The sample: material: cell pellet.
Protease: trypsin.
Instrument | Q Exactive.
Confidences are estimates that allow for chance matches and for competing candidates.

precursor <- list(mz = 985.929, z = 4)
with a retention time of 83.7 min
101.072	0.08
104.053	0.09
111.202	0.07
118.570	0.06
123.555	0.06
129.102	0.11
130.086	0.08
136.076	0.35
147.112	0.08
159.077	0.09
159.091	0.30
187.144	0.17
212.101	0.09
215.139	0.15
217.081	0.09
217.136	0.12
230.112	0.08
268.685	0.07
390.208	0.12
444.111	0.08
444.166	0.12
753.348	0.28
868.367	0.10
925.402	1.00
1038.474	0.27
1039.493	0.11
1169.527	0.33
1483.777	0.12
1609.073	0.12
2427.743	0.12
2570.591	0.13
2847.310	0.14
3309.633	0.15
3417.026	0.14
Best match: SEDC[Carbamidomethyl]YIDLLTDSGTNAMSDQQWAGIMIGDEAYAGSR
Conf.: tentative
Precursor neutral mass: 3939.687 Da
Interpreted peaks: 390.208 = y4, 753.348 = y7, 868.367 = y8, 925.402 = y9, 1038.474 = y10, 1169.527 = y11, 217.081 = b2, 159.077 = int. GT, 187.144 = int. LT-CO, 215.139 = int. LT, 101.072 = imm Q, 104.053 = imm M, 136.076 = imm Y, 159.091 = imm W